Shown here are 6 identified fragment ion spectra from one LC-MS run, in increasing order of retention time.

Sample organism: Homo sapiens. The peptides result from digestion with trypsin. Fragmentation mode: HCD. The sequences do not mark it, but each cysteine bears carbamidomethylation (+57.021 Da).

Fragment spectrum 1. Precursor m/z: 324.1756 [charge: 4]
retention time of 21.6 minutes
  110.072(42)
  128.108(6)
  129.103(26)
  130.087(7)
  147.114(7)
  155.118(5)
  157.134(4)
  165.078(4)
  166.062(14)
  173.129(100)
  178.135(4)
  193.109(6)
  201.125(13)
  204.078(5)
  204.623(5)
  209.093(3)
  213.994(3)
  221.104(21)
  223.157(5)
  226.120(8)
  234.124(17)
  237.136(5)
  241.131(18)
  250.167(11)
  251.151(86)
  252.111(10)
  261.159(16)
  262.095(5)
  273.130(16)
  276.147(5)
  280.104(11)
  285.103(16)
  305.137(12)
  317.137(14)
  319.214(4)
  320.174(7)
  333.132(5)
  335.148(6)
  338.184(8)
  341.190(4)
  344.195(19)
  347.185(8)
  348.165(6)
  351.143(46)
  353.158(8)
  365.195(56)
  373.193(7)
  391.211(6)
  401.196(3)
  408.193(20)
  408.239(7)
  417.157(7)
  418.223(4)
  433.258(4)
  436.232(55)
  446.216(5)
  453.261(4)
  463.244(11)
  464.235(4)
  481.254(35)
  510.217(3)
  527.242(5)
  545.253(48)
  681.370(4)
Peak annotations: y1+ +K at 147.114, y2+ +N at 261.159, y3+ +M(+15.99) at 408.193, y4+ +H at 545.253, y4++ at 273.130, b2+ +IH at 251.151, b3+ +N at 365.195, b4+ +A at 436.232, y1-H2O+ at 129.103, y1-NH3+ at 130.087, y3-CH4SO+ at 344.195, y4-CH4SO+ at 481.254, y4-H2O+ at 527.242, y4-CH4SO++ at 241.131, y6-CH4SO+ at 681.370, b3-H2O+ at 347.185, b3-NH3+ at 348.165, b4-H2O+ at 418.223, a2+ at 223.157, a4+ at 408.239, internal TV-CO at 173.129, internal TV at 201.125, internal VH at 237.136, internal HN at 252.111, internal HM(+15.99) at 285.103, internal TVH-H2O at 320.174, internal TVH at 338.184, immonium H at 110.072
Sequence: IHNAITVHM(+15.99)NK
Estimated confidence: very high
Error: +5.7 ppm
Observed mass: 1292.673 Da

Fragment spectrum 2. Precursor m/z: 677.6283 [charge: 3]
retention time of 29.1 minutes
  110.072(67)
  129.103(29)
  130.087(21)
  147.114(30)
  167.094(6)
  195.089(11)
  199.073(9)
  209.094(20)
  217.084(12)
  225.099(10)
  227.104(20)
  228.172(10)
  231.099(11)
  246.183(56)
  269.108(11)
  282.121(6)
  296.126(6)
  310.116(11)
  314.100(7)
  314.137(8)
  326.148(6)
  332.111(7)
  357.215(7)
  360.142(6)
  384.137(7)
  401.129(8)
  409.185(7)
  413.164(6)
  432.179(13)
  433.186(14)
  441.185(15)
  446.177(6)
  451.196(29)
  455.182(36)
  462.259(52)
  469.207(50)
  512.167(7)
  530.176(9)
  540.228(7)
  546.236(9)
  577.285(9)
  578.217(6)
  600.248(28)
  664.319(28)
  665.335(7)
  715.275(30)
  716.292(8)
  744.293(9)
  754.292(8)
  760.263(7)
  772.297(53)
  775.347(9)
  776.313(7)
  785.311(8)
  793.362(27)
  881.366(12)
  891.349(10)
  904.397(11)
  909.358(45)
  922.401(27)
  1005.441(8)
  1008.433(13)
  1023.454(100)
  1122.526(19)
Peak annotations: y1+ +K at 147.114, y2+ +V at 246.183, y4+ +SE at 462.259, y5+ +D at 577.285, y6+ +S at 664.319, y7+ +E at 793.362, y8+ +E at 922.401, y9+ +T at 1023.454, y10+ +V at 1122.526, b6+ at 715.275, b7+ +G at 772.297, b8+ +H at 909.358, b8++ at 455.182, b9+ +V at 1008.433, b14++ at 785.311, y1-H2O+ at 129.103, y1-NH3+ at 130.087, y2-H2O+ at 228.172, y3-H2O+ at 357.215, y7-H2O+ at 775.347, y8-H2O+ at 904.397, y9-H2O+ at 1005.441, b7-H2O+ at 754.292, b8-H2O+ at 891.349, b8-H2O++ at 446.177, b10-H2O++ at 546.236, b14-H2O++ at 776.313, a8+ at 881.366, internal GH-CO at 167.094, internal GH at 195.089, internal ES-H2O at 199.073, internal ES at 217.084, internal SH at 225.099, internal TE at 231.099, internal HM at 269.108, internal ESD-H2O at 314.100, internal TSH at 326.148, internal ESD at 332.111, internal TEE at 360.142, immonium H at 110.072
Sequence: (+43.01)-TTSHMNGHVTEESDSEVK
Estimated confidence: high
Error: -0.8 ppm
Observed mass: 2029.863 Da

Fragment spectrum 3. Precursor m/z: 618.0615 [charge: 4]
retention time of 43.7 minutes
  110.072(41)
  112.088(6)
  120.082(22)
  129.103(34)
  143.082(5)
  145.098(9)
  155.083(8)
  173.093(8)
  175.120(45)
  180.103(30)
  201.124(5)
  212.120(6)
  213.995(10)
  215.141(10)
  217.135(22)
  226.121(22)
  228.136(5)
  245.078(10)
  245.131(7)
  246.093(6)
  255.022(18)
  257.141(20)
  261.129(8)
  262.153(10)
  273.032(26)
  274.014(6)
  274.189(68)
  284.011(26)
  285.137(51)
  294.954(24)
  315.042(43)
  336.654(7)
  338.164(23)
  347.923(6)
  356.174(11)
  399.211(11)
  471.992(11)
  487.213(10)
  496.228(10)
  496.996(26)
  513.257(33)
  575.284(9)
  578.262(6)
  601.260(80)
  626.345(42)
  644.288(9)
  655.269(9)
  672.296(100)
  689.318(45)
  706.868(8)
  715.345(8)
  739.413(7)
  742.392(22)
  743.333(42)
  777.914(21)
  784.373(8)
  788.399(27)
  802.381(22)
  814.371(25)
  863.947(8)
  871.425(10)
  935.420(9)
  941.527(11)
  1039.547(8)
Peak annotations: y1+ +R at 175.120, y2+ +S at 262.153, y3+ +H at 399.211, y4+ +N at 513.257, y5+ +I at 626.345, y6+ +I at 739.413, y8+ +TT at 941.527, y12++ at 706.868, y13++ +A at 742.392, y14++ +A at 777.914, y16++ +AT at 863.947, b2+ +HF at 285.137, b3+ +A at 356.174, b4+ +M at 487.213, b5+ +N at 601.260, b6+ +A at 672.296, b6++ at 336.654, b7+ +A at 743.333, b8+ +A at 814.371, y2-NH3+ at 245.131, y4-NH3+ at 496.228, b3-H2O+ at 338.164, b6-NH3+ at 655.269, a2+ at 257.141, a7+ at 715.345, internal AA at 143.082, internal AT-CO at 145.098, internal AT-H2O at 155.083, internal AT at 173.093, internal TI at 215.141, internal IN at 228.136, internal MN at 246.093, immonium H at 110.072, immonium R-NH3 at 112.088, immonium F at 120.082
Sequence: HFAMNAAATAAAERDTTIINHSR
Estimated confidence: very high
Error: +7.7 ppm
Observed mass: 2468.217 Da

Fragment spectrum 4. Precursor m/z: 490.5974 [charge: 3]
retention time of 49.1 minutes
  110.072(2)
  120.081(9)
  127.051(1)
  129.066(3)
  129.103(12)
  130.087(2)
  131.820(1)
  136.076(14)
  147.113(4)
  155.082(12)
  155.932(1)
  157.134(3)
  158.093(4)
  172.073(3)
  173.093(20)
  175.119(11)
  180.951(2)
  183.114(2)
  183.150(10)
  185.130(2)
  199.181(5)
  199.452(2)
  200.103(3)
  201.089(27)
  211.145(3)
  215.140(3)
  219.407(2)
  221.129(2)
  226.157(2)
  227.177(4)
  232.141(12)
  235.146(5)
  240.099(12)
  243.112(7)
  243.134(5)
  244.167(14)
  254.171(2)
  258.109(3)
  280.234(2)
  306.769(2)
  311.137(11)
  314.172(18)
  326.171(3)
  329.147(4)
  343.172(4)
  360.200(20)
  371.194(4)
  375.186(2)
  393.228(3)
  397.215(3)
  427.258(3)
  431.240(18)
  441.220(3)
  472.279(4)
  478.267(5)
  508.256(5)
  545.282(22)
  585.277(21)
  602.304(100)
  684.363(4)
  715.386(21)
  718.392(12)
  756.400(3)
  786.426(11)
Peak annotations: y1+ +R at 175.119, y2+ +G at 232.141, y3+ +Q at 360.200, y4+ +A at 431.240, y5+ +N at 545.282, y6+ +G at 602.304, y7+ +L at 715.386, y8+ +A at 786.426, b2+ +AE at 201.089, b3+ +L at 314.172, b4+ +L at 427.258, b6+ +EQ at 684.363, y1-NH3+ at 158.093, y3-NH3+ at 343.172, y6-NH3+ at 585.277, a2+ at 173.093, internal AL-CO at 157.134, internal GN at 172.073, internal AL at 185.130, internal LL-CO at 199.181, internal QA at 200.103, internal EL-CO at 215.140, internal LL at 227.177, internal EQ-H2O at 240.099, internal GNA at 243.112, internal EL at 243.134, internal EQ at 258.109, internal EQA-H2O at 311.137, internal EQA at 329.147, internal LEQ at 371.194
Sequence: AELLEQALGNAQGR
Estimated confidence: very high
Error: +4.7 ppm
Observed mass: 1468.770 Da

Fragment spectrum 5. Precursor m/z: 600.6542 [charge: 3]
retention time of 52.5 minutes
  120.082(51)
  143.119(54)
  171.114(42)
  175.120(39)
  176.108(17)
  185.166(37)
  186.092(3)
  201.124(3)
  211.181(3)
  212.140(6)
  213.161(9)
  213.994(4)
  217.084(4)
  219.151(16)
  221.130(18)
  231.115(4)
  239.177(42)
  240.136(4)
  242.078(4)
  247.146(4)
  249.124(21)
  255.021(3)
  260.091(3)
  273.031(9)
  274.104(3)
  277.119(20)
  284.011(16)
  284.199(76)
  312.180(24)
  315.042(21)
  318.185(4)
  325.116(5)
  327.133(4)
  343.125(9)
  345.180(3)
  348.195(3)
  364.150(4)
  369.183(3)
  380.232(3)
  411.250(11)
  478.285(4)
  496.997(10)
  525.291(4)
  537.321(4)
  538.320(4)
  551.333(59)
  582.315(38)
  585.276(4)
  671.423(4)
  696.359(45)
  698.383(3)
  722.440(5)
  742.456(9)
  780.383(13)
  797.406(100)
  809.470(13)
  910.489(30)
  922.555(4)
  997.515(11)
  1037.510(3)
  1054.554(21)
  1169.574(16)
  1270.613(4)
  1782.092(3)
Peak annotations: y1+ +R at 175.120, y2+ +H at 312.180, y3+ +V at 411.250, y4+ +N at 525.291, y5+ +G at 582.315, y6+ +N at 696.359, y7+ +T at 797.406, y8+ +I at 910.489, y9+ +S at 997.515, y10+ +G at 1054.554, y11+ +D at 1169.574, y12+ +T at 1270.613, b2+ +GL at 171.114, b3+ +L at 284.199, y7-NH3+ at 780.383, y10-NH3+ at 1037.510, a2+ at 143.119, internal LV-CO at 185.166, internal SI at 201.124, internal LV at 213.161, internal TD at 217.084, internal VF-CO at 219.151, internal FT-CO at 221.130, internal FT-H2O at 231.115, internal DGS-H2O at 242.078, internal VF at 247.146, internal FT at 249.124, internal DGS at 260.091, internal TDG at 274.104, internal VFT at 348.195, internal FTD at 364.150, immonium F at 120.082
Sequence: GLLVFTDGSITNGNVHR
Estimated confidence: very high
Error: +4.5 ppm
Observed mass: 1798.941 Da

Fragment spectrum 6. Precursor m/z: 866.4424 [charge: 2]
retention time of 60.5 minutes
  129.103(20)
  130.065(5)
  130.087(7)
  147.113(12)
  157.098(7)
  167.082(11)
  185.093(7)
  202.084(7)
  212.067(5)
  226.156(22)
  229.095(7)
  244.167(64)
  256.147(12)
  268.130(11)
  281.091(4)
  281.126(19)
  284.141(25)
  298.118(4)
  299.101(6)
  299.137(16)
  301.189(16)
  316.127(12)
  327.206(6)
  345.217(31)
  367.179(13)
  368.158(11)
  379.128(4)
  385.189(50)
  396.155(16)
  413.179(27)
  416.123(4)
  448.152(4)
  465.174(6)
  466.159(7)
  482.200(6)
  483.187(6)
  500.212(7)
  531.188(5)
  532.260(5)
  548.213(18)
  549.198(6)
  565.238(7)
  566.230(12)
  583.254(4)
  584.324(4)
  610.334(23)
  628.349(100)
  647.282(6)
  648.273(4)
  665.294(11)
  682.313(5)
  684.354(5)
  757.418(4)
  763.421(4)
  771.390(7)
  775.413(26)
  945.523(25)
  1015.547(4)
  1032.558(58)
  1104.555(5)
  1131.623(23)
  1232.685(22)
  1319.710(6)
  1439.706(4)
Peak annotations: y1+ +K at 147.113, y2+ +P at 244.167, y3+ +T at 345.217, y5+ +PW at 628.349, y6+ +F at 775.413, y8+ +GL at 945.523, y9+ +S at 1032.558, y10+ +V at 1131.623, y11+ +T at 1232.685, y12+ +S at 1319.710, b2+ +PS at 185.093, b3+ +N at 299.137, b4+ +N at 413.179, b5+ +S at 500.212, y1-H2O+ at 129.103, y1-NH3+ at 130.087, y2-H2O+ at 226.156, y3-H2O+ at 327.206, y5-H2O+ at 610.334, b2-H2O+ at 167.082, b3-H2O+ at 281.126, b4-NH3+ at 396.155, b5-H2O+ at 482.200, b5-NH3+ at 483.187, b6-H2O+ at 583.254, b7-H2O+ at 682.313, a2+ at 157.098, internal SN at 202.084, internal NN at 229.095, internal PW-CO at 256.147, internal PW at 284.141, internal SNN-H2O at 298.118, internal SNN at 316.127, internal PWT-H2O at 367.179, internal PWT at 385.189, internal FPWT at 532.260
Sequence: PSNNSTVSGLFPWTPK
Estimated confidence: very high
Error: +4.3 ppm
Observed mass: 1730.870 Da